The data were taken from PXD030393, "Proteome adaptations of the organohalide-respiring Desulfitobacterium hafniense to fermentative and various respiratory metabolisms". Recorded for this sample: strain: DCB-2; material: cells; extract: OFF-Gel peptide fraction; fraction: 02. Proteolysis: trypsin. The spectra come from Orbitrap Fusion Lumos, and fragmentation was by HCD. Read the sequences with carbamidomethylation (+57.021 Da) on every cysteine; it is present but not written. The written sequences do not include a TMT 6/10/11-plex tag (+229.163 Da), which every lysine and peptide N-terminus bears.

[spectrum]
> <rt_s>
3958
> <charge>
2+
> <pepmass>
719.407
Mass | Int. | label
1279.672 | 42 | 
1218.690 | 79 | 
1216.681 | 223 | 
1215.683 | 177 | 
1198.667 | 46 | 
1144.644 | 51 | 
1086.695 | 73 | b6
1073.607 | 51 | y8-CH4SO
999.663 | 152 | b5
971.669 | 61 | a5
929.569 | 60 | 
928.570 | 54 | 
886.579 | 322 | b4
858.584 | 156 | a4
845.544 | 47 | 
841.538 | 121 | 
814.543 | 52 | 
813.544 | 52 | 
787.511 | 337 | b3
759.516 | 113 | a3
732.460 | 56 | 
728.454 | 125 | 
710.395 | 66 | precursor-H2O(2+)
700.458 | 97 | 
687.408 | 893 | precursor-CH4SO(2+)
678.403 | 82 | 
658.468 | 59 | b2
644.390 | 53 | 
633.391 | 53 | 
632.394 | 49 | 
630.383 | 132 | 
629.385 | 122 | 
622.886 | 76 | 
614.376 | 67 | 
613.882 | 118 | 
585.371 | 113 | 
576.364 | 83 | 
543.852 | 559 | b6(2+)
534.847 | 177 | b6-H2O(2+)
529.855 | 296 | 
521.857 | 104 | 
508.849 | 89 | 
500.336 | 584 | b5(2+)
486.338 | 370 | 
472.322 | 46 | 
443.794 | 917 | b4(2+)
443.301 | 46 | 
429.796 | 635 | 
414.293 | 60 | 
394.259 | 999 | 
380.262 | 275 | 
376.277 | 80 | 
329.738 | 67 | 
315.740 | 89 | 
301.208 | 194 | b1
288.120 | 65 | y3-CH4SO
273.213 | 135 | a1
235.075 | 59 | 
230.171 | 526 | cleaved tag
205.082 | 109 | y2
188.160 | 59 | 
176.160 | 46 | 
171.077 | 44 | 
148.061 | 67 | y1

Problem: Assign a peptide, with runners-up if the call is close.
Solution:
* AKEVISM(ox)GE | 99%

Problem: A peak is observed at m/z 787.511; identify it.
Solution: Peak m/z 787.511 -> b3: the first 3 residues (AKE), charge 1+.

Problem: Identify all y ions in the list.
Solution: y1 and y2.

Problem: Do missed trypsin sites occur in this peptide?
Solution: 1: after K2.